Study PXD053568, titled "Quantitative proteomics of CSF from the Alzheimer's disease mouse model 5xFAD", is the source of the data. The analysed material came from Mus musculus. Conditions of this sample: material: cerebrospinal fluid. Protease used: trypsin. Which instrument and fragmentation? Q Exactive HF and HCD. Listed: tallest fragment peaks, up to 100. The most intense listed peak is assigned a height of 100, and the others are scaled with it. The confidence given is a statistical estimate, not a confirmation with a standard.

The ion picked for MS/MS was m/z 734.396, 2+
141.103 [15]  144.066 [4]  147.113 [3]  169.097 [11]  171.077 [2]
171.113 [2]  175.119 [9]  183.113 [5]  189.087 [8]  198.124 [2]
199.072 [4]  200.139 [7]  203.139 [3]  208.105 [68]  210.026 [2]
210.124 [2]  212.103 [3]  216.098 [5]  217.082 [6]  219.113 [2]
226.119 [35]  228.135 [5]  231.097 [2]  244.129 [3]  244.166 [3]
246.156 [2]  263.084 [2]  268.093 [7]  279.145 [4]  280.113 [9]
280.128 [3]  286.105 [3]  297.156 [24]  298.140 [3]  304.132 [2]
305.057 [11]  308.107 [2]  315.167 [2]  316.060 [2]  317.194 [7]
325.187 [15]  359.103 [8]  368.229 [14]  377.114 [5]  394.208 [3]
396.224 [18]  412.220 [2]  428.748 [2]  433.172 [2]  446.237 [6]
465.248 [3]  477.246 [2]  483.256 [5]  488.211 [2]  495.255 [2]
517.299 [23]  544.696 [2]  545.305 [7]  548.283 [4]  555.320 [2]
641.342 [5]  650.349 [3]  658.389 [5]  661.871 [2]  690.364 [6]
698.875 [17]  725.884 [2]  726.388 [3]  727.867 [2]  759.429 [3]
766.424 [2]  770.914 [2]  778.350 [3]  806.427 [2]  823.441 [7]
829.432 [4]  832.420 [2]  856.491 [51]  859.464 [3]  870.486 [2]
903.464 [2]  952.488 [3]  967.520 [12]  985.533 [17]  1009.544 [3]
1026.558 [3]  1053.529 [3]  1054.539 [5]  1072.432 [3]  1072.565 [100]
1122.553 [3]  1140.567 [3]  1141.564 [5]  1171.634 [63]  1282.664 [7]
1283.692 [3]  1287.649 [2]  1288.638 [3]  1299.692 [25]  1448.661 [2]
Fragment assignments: 175.119 y1 +R; 246.156 y2 +A; 317.194 y3 +A; 446.237 y4 +E; 545.305 y5 +V; 658.389 y6 +L; 856.491 y8 +PT; 428.748 y8++; 985.533 y9 +T(fo); 1072.565 y10 +S; 1171.634 y11 +V; 1299.692 y12 +Q; 650.349 y12++; 698.875 y13++ +P; 169.097 b2 +AP; 297.156 b3 +Q; 396.224 b4 +V; 483.256 b5 +S; 967.520 y9-H2O; 1282.664 y12-NH3; 641.342 y12-H2O++; 690.364 y13-NH3++; 279.145 b3-H2O; 280.128 b3-NH3; 465.248 b5-H2O; 141.103 a2; 368.229 a4; 725.884 precursor-NH3++; 189.087 int(ST(fo)-CO); 198.124 int(PQ-CO); 199.072 int(ST(fo)-H2O); 200.139 int(QV-CO); 217.082 int(ST(fo)); 226.119 int(PQ); 228.135 int(QV); 315.167 int(QVS); 325.187 int(PQV); 412.220 int(PQVS); 726.388 precursor-NH3++ iso1
First choice: APQVST(fo)PTLVEAAR
Match probability: 0.90
Molecular formula: C63H106N18O22
Monoisotopic mass: 1466.7729 Da
Share of listed intensity explained: 65%
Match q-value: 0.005
Protein match: Albumin (Alb, P07724)
Protein's organism: Mus musculus
Measured neutral mass: 1466.777 Da